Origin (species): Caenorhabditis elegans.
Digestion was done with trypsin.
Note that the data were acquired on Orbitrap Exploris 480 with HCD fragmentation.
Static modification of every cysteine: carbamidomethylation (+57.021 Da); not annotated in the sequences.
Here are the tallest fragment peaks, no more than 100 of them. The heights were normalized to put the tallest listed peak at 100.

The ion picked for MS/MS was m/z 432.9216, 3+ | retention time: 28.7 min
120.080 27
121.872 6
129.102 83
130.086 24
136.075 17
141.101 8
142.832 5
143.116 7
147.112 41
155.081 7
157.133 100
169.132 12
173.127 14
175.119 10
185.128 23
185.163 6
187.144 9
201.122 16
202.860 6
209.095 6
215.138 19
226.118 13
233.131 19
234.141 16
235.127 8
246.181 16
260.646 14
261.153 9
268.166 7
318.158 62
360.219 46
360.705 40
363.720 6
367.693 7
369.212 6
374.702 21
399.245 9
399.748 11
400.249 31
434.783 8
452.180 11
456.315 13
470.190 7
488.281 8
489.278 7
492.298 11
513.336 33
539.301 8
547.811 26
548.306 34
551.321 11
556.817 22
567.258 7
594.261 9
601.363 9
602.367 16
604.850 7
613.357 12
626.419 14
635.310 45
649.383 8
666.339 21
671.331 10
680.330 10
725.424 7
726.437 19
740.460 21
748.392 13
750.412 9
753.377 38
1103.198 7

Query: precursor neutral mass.
Taking the proton mass 1.00728 off the m/z and then multiplying by 3 gives 1295.743 Da.

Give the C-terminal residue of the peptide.
Lysine (K).

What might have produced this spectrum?
ALEDKNIGPLVK
Probability correct: 0.99
Close rivals: none found

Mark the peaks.
147.112 y1, 246.181 y2, 456.315 y4, 513.336 y5, 626.419 y6, 740.460 y7, 434.783 y8^2, 492.298 y9^2, 556.817 y10^2, 613.357 y11^2, 185.128 b2, 671.331 b6, 129.102 y1-H2O, 130.086 y1-NH3, 547.811 y10-H2O^2, 548.306 y10-NH3^2, 604.850 y11-NH3^2, 157.133 a2, 268.166 internal IGP

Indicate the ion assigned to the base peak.
m/z 157.133 is assigned as a2, that is, the first 2 residues (AL), charge 1+, minus CO.

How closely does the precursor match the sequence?
Calculated m/z: 432.9222; error: -1.5 ppm.

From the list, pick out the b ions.
b2 and b6.